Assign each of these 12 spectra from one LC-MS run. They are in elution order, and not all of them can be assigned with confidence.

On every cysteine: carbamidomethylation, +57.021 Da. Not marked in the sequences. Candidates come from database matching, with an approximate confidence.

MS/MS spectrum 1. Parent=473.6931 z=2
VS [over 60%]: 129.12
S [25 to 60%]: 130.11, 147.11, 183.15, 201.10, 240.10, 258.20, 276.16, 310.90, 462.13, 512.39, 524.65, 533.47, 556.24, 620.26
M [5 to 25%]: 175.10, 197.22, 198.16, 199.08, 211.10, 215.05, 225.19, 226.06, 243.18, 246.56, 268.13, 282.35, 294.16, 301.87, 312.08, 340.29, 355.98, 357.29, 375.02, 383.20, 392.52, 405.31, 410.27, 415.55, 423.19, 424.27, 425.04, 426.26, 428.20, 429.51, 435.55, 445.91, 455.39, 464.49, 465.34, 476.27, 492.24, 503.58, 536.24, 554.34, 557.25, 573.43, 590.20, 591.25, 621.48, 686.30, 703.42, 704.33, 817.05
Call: EVGAS(+79.97)M(+15.99)TR
ID confidence: 0.70
Other contenders: EVGASM(+15.99)T(+79.97)R - 0.25
The site of the modification is ambiguous.
Peak identities, assuming the first: a2+ at 201.10, y6-H3PO4++ at 310.90, y6-H3PO4+ at 620.26, a3+ at 258.20, y2+ at 276.16, y4-H3PO4+ at 492.24, y1+ at 175.10, b2-H2O+ at 211.10, y4+ at 590.20, y3+ at 423.19, b4+ at 357.29, b3-H2O+ at 268.13

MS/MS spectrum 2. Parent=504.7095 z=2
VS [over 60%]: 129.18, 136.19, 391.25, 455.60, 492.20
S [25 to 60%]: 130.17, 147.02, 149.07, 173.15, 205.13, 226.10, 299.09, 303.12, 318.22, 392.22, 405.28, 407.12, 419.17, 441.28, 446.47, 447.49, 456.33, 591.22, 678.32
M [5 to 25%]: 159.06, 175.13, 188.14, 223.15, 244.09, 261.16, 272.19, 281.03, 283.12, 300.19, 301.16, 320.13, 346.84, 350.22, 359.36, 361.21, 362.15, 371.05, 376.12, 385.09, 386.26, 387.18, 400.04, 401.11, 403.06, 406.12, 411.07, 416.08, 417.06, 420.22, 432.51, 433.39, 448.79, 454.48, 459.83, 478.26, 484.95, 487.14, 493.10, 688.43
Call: S(+79.97)YSVSSGNK
ID confidence: 0.98
Other contenders: none found
Peak identities: y5+ at 492.20, y1-H2O+ at 129.18, precursor-H3PO4++ at 455.60, Imm-Y at 136.19, y3+ at 318.22, y6+ at 591.22, a2+ at 303.12, y4+ at 405.28, b4-H3PO4+ at 419.17, y1+ at 147.02, y7+ at 678.32, y5+ iso1 at 493.10, b3-H3PO4+ at 320.13, b3-H2O+ at 400.04, y2+ at 261.16

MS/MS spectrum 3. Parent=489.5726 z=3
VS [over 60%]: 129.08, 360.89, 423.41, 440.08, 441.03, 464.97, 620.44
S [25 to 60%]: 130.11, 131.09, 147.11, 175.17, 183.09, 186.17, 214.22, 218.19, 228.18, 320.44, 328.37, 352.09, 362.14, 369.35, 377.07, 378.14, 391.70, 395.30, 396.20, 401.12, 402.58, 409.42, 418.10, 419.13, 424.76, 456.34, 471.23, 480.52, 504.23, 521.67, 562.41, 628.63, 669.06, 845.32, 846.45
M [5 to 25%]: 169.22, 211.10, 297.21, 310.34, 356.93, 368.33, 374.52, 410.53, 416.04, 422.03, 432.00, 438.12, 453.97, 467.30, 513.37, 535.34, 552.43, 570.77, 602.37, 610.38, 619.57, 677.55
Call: LNVNT(+79.97)PKEEGSAK
ID confidence: 0.99
Other contenders: none found
Peak identities: y1-H2O+ at 129.08, y11++ or y6+ at 620.44, y8++ at 423.41, y8+ at 845.32, y1+ at 147.11, y2+ at 218.19, y4+ at 362.14, b2+ at 228.18, b9-H3PO4++ at 504.23, y8+ iso1 at 846.45, y10++ at 570.77, b2-NH3+ at 211.10, y12++ at 677.55

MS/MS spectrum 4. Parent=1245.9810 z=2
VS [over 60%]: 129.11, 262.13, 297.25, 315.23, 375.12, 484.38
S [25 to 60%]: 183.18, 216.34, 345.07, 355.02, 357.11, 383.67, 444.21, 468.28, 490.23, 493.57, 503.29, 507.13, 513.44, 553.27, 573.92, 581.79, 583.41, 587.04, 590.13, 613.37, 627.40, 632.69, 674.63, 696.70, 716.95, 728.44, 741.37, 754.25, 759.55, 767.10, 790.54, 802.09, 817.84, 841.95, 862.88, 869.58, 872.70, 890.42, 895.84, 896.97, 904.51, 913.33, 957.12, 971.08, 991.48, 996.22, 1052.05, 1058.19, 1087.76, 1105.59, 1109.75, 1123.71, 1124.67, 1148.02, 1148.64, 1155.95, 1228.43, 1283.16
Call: SKVEDAEYES(+79.97)S(+79.97)DDEDEKLDK
ID confidence: 0.70
Other contenders: SKVEDAEY(+79.97)ES(+79.97)SDDEDEKLDK - 0.15; SKVEDAEY(+79.97)ESS(+79.97)DDEDEKLDK - 0.15
The site of the modification is ambiguous.
Peak identities, assuming the first: y1-H2O+ at 129.11, b3+ at 315.23, y3+ at 375.12, y2+ at 262.13, b4+ at 444.21, y8+ at 991.48, y4+ at 503.29, b7-H2O+ at 741.37, b14++ at 872.70, b6-NH3+ at 613.37, b19-H3PO4++ at 1123.71

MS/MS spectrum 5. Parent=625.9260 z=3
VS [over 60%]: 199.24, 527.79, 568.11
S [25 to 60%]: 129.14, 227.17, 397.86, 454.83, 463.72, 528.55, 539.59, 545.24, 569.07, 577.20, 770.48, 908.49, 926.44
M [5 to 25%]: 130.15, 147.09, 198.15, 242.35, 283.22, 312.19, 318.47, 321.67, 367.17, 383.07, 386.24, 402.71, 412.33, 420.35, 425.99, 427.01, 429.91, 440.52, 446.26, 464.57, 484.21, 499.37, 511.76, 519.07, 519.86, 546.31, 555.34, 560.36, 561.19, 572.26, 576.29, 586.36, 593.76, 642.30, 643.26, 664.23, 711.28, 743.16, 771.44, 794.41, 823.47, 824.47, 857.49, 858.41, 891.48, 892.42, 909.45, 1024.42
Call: no confident match

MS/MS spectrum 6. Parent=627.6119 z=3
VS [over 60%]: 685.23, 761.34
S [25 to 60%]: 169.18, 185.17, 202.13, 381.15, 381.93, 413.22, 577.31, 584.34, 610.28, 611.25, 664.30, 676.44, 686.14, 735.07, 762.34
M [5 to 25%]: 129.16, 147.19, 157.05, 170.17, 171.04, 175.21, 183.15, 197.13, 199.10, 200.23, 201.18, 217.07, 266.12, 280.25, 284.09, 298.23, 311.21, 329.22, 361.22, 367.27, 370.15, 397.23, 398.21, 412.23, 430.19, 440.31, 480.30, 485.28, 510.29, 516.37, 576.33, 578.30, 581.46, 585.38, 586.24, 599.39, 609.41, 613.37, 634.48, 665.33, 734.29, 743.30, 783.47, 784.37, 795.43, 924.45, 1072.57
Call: SNIS(+79.97)TKS(+79.97)LEPSSESVR
ID confidence: 0.65
Other contenders: SNIST(+79.97)KS(+79.97)LEPSSESVR - 0.30
The site of the modification is ambiguous.
Peak identities, assuming the first: y7+ at 761.34, y6+ at 664.30, y7++ at 381.15, y13-H3PO4++ at 735.07, y7+ iso1 at 762.34, y5+ at 577.31, b2+ at 202.13, y1+ at 175.21, y5+ iso1 at 578.30, y3+ at 361.22, y6+ iso1 at 665.33, b6-H3PO4+ at 613.37, y10-H3PO4+ at 1072.57, b10++ at 609.41, b14-H2O++ at 795.43, b5-H3PO4+ at 485.28

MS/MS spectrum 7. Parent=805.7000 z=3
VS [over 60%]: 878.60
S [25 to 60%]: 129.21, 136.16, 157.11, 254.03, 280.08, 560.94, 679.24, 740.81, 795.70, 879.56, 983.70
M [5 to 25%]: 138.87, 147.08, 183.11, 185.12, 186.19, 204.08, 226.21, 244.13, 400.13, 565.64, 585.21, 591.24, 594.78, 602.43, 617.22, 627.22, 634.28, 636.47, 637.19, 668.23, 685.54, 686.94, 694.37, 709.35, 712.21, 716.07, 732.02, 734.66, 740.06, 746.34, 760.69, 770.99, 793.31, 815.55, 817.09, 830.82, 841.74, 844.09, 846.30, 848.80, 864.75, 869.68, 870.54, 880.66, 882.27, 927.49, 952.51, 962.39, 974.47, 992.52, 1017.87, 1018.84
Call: none found

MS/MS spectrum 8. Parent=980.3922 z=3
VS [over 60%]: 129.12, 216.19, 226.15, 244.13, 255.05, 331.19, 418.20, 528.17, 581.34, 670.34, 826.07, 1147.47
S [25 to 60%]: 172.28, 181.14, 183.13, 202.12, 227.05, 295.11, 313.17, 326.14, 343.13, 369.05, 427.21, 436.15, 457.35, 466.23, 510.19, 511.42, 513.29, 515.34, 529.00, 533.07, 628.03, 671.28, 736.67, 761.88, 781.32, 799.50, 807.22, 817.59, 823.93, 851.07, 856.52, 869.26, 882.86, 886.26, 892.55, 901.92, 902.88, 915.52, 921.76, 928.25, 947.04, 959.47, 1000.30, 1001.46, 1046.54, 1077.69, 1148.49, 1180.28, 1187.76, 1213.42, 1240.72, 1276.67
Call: unknown

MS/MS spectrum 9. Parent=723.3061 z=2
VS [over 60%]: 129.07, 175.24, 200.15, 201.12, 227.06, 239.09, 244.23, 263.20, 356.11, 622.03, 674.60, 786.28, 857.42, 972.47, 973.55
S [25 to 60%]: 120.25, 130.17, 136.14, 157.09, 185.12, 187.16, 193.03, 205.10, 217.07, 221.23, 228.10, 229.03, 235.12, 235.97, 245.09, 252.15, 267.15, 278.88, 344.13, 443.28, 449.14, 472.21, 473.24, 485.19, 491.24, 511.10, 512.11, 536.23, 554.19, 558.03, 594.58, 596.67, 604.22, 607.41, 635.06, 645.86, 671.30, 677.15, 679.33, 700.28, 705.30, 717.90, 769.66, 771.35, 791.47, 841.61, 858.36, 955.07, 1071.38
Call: FDIDADS(+79.97)EANLR
ID confidence: 0.80
Other contenders: none found
Peak identities: y9-H3PO4+ at 972.47, y8-H3PO4+ at 857.42, b2+ at 263.20, y1+ at 175.24, precursor-H3PO4++ at 674.60, y4+ or b4-H2O+ at 473.24, a2+ at 235.12, y8-H3PO4+ iso1 at 858.36, b4+ at 491.24

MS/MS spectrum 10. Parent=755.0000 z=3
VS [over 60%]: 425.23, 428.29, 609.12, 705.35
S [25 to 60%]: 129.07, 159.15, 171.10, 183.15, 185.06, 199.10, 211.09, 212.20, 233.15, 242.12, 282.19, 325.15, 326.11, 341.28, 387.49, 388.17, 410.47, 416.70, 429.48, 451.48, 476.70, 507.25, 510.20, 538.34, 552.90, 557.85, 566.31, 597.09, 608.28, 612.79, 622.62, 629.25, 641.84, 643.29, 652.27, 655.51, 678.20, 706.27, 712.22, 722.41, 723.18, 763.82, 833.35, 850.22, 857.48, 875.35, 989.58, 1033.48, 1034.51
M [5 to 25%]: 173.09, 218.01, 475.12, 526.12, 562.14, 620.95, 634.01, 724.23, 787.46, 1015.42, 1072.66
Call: AAS(+79.97)EPNGLQLASATS(+79.97)PTSSSAR
ID confidence: 0.85
Other contenders: AAS(+79.97)EPNGLQLASAT(+79.97)SPTSSSAR - 0.10
The site of the modification is ambiguous.
Peak identities, assuming the first: y7+ at 705.35, b3-H3PO4+ at 212.20, y6+ at 608.28, y11++ at 566.31, y5+ at 507.25, y9-H3PO4+ at 875.35, a3+ at 282.19, y7+ iso1 at 706.27, b13-H3PO4++ at 597.09

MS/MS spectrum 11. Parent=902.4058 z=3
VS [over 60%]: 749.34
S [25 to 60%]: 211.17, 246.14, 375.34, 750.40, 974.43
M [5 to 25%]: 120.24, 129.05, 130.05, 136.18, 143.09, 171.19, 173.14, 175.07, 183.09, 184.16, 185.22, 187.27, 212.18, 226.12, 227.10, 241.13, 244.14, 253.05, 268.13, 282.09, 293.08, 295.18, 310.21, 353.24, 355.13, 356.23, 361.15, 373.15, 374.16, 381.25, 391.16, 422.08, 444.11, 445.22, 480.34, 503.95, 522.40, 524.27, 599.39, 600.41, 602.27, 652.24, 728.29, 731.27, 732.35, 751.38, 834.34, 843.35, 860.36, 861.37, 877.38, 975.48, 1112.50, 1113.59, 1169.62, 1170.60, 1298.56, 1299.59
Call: VAPLVYEEENFEGSS(+79.97)PQPQYDAR
ID confidence: 0.85
Other contenders: VAPLVYEEENFEGS(+79.97)SPQPQYDAR - 0.10
The site of the modification is ambiguous.
Peak identities, assuming the first: y6+ at 749.34, y2+ at 246.14, y6+ iso1 at 750.40, y8+ at 974.43, y6++ at 375.34, b4+ at 381.25, y3+ at 361.15, y8+ iso1 at 975.48, y1+ at 175.07, y4+ at 524.27, b5+ at 480.34, y7-NH3+ at 860.36, y5+ at 652.24, b3+ at 268.13, y9-H3PO4++ at 522.40, a4+ at 353.24, b2+ at 171.19, a2+ at 143.09, Imm-Y at 136.18, y7+ at 877.38

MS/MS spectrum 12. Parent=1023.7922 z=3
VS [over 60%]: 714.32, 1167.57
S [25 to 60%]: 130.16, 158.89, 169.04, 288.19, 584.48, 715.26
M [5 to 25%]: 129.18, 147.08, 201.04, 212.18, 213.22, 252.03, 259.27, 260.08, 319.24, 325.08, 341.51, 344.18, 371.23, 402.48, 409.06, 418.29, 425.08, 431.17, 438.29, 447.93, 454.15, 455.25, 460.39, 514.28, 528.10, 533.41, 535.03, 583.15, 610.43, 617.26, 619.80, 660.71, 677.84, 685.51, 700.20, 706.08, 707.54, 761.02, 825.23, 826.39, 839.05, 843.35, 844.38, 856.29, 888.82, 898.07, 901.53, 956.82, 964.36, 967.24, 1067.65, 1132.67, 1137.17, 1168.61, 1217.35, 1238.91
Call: GTFTEDDAEQSS(+79.97)PVWTAPNLEPNDQLK
ID confidence: 0.50
Other contenders: GTFTEDDAEQSSPVWT(+79.97)APNLEPNDQLK - 0.20; GTFTEDDAEQS(+79.97)SPVWTAPNLEPNDQLK - 0.10; GTFT(+79.97)EDDAEQSSPVWTAPNLEPNDQLK - 0.05
The site of the modification is ambiguous.
Peak identities, assuming the first: y6+ at 714.32, y10+ at 1167.57, y6+ iso1 at 715.26, y10++ at 584.48, b3-H2O+ at 288.19, y10+ iso1 at 1168.61, y1+ at 147.08, y7+ at 843.35, y2+ at 260.08, y5+ at 617.26, y11++ at 619.80, y3-NH3+ at 371.23

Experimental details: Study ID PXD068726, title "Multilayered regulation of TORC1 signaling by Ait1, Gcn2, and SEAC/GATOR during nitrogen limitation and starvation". Organism: Saccharomyces cerevisiae. Peptides were produced with trypsin as the protease. Instrument of acquisition: Orbitrap Fusion Lumos. Fragment tolerance: 0.5 m/z.